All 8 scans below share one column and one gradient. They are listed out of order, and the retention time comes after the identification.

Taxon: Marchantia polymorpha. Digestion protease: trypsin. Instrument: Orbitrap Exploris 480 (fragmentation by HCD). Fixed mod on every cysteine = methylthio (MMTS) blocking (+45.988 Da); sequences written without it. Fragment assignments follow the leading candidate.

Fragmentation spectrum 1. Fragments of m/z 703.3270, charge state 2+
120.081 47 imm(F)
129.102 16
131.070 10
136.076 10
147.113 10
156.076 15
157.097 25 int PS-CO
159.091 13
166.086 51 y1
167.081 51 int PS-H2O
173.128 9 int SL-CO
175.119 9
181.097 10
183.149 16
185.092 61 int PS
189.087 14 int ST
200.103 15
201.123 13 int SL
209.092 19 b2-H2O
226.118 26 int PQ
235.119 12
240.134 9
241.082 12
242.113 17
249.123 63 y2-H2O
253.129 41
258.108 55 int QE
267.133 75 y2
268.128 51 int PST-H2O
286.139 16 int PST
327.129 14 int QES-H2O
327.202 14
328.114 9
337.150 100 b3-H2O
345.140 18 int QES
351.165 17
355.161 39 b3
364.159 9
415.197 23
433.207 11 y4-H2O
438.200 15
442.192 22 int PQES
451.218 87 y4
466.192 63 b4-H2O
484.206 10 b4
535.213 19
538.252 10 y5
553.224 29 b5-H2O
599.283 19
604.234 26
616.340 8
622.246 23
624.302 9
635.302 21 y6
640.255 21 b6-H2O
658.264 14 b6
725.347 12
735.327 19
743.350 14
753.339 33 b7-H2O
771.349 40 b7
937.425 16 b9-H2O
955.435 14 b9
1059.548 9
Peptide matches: {"EPQESSLPSPSTF": "almost certain, 99%"}
Eluted at 87.4 min

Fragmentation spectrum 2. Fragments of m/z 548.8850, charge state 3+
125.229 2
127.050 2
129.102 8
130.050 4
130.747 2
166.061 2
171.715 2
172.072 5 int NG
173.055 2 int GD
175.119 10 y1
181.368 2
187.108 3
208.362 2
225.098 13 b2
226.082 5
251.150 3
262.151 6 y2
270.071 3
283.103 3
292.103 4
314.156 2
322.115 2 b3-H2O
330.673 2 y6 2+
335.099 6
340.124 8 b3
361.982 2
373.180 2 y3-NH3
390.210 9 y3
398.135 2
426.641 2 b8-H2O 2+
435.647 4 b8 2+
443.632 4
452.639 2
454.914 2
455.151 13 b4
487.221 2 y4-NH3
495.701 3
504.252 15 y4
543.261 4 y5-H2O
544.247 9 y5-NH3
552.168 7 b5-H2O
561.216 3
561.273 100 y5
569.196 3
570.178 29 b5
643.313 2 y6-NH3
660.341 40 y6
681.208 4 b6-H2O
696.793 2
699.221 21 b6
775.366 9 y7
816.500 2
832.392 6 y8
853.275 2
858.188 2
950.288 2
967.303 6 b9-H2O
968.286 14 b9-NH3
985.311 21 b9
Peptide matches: {"HSDN[Deamidated]DENGDVGNQSR": "almost certain, 99%"}
Eluted at 15.4 min

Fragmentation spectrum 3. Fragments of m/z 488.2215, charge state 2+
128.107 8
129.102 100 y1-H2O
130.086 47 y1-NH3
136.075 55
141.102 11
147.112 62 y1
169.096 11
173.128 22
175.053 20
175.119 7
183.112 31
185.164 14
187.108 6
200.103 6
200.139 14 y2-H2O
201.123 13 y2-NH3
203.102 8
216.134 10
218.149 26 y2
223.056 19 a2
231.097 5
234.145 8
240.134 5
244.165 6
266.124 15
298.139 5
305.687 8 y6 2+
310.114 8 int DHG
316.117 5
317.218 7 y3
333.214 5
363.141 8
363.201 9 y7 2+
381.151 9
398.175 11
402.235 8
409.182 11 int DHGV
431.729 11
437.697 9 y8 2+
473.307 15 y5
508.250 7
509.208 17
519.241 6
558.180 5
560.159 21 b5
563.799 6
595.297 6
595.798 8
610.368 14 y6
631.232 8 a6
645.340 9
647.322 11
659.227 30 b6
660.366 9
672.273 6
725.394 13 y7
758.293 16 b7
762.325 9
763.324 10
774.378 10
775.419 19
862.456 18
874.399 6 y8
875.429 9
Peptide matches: {"TCDHGVVAK": "almost certain, 99%"}
Eluted at 21.4 min

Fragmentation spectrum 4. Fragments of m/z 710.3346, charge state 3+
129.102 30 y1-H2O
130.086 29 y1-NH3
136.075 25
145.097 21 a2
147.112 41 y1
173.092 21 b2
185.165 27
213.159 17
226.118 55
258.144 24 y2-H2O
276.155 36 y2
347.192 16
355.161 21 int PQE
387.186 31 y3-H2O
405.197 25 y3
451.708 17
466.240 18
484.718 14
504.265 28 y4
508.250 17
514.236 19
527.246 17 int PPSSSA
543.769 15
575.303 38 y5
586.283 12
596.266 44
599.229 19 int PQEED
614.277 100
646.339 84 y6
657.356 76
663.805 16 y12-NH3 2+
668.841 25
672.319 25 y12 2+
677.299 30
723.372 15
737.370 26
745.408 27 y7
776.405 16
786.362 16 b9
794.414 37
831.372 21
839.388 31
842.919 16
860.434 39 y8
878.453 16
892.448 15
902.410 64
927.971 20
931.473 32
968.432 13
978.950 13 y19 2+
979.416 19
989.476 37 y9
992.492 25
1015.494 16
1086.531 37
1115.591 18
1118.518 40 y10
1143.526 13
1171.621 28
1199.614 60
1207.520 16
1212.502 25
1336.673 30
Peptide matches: {"ATPPSSSASPQEEDVAAVEEK": "almost certain, 99%"}
Eluted at 55.0 min

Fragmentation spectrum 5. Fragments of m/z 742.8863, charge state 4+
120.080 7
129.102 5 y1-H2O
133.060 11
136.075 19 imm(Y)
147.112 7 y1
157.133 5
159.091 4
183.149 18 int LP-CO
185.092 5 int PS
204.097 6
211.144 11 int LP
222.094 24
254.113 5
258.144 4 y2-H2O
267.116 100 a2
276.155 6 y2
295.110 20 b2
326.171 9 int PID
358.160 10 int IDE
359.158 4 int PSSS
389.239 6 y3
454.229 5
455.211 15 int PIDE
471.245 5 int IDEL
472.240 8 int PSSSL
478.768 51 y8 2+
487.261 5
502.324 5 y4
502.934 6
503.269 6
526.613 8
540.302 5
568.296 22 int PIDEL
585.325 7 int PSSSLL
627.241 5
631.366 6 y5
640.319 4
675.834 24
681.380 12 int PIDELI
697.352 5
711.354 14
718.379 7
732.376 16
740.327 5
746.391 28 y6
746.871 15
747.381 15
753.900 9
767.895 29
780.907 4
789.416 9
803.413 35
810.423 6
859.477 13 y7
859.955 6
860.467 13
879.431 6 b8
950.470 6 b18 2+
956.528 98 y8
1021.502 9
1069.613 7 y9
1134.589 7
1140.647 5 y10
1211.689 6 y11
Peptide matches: {"MYPSSSLLGQHKDEAIAALPIDELIEK": "almost certain, 99%"}
Eluted at 112.1 min

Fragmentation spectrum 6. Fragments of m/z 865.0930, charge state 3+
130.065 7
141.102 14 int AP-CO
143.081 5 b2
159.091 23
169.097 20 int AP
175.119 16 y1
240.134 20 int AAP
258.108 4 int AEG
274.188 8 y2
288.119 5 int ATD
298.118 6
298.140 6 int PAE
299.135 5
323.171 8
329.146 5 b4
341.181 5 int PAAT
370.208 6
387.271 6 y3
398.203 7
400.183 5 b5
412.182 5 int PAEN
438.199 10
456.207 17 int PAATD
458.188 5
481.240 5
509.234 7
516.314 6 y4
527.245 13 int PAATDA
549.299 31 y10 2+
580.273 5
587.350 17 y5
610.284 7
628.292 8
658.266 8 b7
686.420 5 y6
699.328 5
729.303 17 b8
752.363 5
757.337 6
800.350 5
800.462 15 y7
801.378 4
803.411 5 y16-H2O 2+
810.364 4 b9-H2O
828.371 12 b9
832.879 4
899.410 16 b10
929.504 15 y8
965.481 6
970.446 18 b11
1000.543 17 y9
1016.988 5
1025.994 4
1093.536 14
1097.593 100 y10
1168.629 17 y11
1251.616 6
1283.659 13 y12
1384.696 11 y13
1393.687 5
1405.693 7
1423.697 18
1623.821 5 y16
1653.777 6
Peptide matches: {"AAEGAEEAVAAPAATDAPAENVAEIVR": "almost certain, 99%"}
Eluted at 87.1 min

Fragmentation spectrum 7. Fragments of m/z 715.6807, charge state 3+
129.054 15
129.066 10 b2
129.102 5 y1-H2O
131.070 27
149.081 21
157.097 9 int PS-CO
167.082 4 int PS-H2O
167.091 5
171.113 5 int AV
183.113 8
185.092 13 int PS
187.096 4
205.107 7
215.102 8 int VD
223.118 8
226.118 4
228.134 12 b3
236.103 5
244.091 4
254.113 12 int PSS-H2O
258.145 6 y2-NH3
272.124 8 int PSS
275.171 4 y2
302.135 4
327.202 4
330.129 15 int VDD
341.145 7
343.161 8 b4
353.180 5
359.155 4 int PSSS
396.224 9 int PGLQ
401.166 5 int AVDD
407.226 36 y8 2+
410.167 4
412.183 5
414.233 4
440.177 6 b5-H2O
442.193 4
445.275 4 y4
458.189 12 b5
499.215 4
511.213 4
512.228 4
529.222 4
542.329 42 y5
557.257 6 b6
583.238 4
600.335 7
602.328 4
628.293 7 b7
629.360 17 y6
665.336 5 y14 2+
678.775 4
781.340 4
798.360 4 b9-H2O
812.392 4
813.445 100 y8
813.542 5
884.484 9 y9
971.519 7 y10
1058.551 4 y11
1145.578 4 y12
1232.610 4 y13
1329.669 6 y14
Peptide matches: {"GAVDDVASTPSSSSAPSSPGLQK": "almost certain, 99%"}
Eluted at 55.7 min

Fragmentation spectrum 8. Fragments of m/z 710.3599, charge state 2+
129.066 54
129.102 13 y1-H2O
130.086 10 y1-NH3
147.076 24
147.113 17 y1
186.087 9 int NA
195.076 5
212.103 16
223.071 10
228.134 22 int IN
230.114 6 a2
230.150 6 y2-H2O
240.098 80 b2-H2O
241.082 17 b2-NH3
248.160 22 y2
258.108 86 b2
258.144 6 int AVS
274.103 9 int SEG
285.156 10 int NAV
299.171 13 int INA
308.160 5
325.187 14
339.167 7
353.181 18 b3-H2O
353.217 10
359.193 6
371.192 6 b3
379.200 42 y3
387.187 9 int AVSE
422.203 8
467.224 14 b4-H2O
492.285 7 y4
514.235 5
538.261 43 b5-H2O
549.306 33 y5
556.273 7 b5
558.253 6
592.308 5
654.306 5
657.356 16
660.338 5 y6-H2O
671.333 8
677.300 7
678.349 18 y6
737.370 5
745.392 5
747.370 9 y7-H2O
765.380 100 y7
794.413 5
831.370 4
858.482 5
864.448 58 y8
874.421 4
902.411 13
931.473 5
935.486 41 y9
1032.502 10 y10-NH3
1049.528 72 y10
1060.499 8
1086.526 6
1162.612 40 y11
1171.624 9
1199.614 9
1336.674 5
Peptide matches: {"EQINAVSEGIMTK": "almost certain, 99%"}
Eluted at 63.8 min